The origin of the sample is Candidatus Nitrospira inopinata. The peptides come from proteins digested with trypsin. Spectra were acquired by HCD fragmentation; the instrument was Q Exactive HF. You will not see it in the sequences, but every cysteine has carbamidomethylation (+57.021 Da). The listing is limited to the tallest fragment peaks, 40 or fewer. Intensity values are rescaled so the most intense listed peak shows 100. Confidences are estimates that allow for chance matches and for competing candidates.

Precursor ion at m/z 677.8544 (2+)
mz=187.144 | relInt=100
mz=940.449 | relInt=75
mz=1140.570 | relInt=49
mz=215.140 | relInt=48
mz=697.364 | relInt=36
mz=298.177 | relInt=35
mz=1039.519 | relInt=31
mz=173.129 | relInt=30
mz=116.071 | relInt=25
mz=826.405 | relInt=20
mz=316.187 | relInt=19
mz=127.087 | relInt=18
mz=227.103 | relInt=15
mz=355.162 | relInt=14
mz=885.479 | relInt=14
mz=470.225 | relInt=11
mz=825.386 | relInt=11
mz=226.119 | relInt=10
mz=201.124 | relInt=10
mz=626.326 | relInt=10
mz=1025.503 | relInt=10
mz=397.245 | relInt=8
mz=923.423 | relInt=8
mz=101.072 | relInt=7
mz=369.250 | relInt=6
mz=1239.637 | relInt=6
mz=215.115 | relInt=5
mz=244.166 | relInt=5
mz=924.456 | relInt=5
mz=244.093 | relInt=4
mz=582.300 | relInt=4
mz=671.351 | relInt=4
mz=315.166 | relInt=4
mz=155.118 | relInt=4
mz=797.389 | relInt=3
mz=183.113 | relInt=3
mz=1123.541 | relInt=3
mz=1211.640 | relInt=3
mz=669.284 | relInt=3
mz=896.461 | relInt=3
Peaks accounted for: 116.07 y1 +P; 470.23 y4 +PQE; 626.33 y5 +R; 697.36 y6 +A; 826.41 y7 +E; 940.45 y8 +N; 1039.52 y9 +V; 1140.57 y10 +T; 215.14 b2 +TL; 316.19 b3 +T; 885.48 b8; 1239.64 b11 +PQE; 227.10 y2-H2O; 355.16 y3-H2O; 923.42 y8-NH3; 1123.54 y10-NH3; 298.18 b3-H2O; 397.25 b4-H2O; 187.14 a2; 1211.64 a11; 173.13 int. TV-CO; 183.11 int. TV-H2O; 201.12 int. TV; 226.12 int. PQ; 244.09 int. NE; 315.17 int. TVN; 101.07 imm. Q
Rank 1: TLTVNEARPQEP
Confidence in the match: 99%
Calculated mass: 1353.6888 Da | Bond coverage: 8 of 11 | Measured neutral mass: 1353.694 Da | Cleavage: one end was not made by the enzyme